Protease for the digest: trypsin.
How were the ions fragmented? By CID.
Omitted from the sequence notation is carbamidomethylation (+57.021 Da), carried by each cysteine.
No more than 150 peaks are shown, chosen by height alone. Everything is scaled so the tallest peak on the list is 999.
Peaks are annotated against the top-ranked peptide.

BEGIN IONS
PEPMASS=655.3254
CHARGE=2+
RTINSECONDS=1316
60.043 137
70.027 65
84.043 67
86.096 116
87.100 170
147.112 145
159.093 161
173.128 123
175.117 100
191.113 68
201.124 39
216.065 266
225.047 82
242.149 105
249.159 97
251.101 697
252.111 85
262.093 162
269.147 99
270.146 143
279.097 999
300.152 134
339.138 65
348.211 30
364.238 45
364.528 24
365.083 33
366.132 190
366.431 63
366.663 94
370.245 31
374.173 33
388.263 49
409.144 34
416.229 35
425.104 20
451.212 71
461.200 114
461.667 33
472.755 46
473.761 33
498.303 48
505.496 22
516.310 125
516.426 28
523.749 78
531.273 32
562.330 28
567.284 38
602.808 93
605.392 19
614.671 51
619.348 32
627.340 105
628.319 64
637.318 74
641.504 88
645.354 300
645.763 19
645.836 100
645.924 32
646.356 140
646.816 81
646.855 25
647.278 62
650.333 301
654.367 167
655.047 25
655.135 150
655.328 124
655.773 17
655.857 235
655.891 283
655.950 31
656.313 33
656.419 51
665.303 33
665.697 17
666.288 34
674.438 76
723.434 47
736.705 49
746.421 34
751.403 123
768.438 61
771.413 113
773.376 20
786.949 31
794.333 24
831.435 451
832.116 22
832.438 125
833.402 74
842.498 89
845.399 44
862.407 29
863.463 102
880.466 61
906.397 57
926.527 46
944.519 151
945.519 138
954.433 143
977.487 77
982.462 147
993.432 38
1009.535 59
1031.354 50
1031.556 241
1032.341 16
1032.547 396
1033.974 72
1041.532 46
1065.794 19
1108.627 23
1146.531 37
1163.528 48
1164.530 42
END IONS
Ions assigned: 147.112 [y1 +K] | 388.263 [y4 +AGL] | 516.310 [y5 +Q] | 645.354 [y6 +E] | 831.435 [y7 +W] | 416.229 [y7++] | 944.519 [y8 +L] | 472.755 [y8++] | 1031.556 [y9 +S] | 279.097 [b2 +DY] | 366.132 [b3 +S] | 665.303 [b5 +LW] | 794.333 [b6 +E] | 993.432 [b8 +QA] | 1163.528 [b10 +GL] | 370.245 [y4-H2O] | 627.340 [y6-H2O] | 628.319 [y6-NH3] | 926.527 [y8-H2O] | 461.200 [b4-H2O] | 647.278 [b5-H2O] | 1146.531 [b10-NH3] | 251.101 [a2] | 646.816 [precursor-NH3++] | 655.328 [precursor++] | 173.128 [int. SL-CO] | 201.124 [int. SL] | 242.149 [int. AGL] | 60.043 [immonium S] | 84.043 [immonium E-H2O] | 86.096 [immonium L/I] | 159.093 [immonium W] | 832.438 [y7 isotope] | 945.519 [y8 isotope] | 1164.530 [b10 isotope]
Proposed peptides:
#1 DYSLWEQAGLK: 99%
Mods: none
Formula: C60H88N14O19
Theoretical neutral mass: 1308.6350 Da
Mass error: +0.9 ppm
Bonds covered: 8 of 10
Residues whose order the peaks leave open: D1-Y2, G9-L10